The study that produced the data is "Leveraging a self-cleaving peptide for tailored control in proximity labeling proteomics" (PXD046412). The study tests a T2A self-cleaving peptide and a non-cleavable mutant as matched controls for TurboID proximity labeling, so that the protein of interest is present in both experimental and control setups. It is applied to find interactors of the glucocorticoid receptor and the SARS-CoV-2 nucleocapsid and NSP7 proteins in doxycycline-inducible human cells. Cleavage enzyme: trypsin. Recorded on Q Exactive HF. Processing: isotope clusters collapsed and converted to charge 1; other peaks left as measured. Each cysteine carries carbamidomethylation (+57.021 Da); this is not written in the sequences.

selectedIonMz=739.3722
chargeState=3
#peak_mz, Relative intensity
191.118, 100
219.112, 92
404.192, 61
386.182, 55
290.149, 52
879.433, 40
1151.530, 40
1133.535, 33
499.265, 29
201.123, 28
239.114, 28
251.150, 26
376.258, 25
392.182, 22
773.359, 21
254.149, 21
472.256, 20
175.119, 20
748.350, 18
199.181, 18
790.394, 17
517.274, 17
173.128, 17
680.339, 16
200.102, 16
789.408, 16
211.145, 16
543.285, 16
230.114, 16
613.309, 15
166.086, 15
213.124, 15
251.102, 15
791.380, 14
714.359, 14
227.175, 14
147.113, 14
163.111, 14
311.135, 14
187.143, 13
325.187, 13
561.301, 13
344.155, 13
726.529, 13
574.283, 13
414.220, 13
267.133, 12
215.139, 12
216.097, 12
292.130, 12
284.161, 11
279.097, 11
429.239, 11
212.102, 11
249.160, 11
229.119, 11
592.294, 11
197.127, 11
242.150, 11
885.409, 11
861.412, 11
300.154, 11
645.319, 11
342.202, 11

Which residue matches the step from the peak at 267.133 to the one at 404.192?
Gap of 137.059 observed, consistent with residue mass 137.059 for histidine (H).

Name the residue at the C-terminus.
F = phenylalanine.

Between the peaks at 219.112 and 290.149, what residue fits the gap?
The interval measures 71.037 and matches alanine (A), residue mass 71.037.

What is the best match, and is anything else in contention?
AFAASLLDYIGSQAQYLHTF
Match confidence: 99%
Alternatives: none

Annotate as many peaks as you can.
y1 +F at 166.09 | y2 +T at 267.13 | y3 +H at 404.19 | y4 +L at 517.27 | y5 +Y at 680.34 | y7 +AQ at 879.43 | y10 +GSQ at 1151.53 | b2 +AF at 219.11 | b3 +A at 290.15 | b6 +ASL at 561.30 | b8 +LD at 789.41 | y3-H2O at 386.18 | y4-H2O at 499.27 | y6-H2O at 790.39 | y6-NH3 at 791.38 | y7-H2O at 861.41 | y10-H2O at 1133.54 | b6-H2O at 543.29 | a2 at 191.12 | internal-SL-CO at 173.13 | internal-LL-CO at 199.18 | internal-QA at 200.10 | internal-SL at 201.12 | internal-AAS-H2O at 212.10 | internal-SQ at 216.10 | internal-LL at 227.18 | internal-LD at 229.12 | internal-AAS at 230.11 | internal-HT at 239.11 | internal-DY-CO at 251.10 | internal-LH at 251.15 | internal-DY at 279.10 | internal-QY at 292.13 | internal-LLD at 342.20 | internal-GSQA at 344.16 | internal-LDY at 392.18

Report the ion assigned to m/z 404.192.
Identity of m/z 404.192: y3 - the last 3 residues (HTF), charge 1+.